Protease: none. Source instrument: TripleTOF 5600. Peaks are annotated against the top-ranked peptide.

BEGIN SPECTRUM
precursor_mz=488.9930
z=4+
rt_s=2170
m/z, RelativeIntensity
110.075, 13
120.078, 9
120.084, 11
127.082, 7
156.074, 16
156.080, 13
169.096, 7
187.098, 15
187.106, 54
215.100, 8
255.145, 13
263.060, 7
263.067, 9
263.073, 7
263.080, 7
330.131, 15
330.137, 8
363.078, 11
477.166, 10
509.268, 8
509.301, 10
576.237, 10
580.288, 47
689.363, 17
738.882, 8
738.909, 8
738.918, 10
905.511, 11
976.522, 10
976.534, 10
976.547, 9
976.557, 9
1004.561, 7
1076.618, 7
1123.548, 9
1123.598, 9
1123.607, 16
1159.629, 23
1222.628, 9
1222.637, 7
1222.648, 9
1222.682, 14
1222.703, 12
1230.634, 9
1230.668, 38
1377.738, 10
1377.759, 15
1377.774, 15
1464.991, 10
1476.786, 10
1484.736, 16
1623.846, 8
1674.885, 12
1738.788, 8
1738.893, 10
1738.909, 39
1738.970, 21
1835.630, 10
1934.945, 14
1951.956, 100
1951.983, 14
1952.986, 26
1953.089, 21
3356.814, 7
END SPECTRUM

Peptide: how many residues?
Length: 17 residues.

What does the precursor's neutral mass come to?
Taking the proton mass 1.00728 off the m/z and then multiplying by 4 gives 1951.943 Da.

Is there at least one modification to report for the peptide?
Yes, the peptide bears oxidation on M4.

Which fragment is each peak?
F immonium = 120.078; y(1) = 156.074; a(2) = 187.106; b(2) = 215.100; y(2) = 255.145; b(3) = 330.131; b(4) = 477.166; b(5) = 576.237; y(15)³⁺ = 580.288; y(12)²⁺ = 689.363; y(13)²⁺ = 738.909; b(10)-H2O = 1123.548; y(10) = 1159.629; y(11) = 1230.668; y(12) = 1377.738; y(13) = 1476.786; y(14) = 1623.846; y(15)-CH4SO = 1674.885; y(15) = 1738.893; precursor = 1952.986

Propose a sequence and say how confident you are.
* DVDM(ox)VFASFIRKASDVH (confidence 99%)

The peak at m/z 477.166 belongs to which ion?
The signal at m/z 477.166 is annotated b(4): the first 4 residues (DVDM), charge 1+.

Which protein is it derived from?
Pyruvate kinase PKM (PKM, P14618), residues 236 to 252.

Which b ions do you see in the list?
b2, b3, b4 and b5.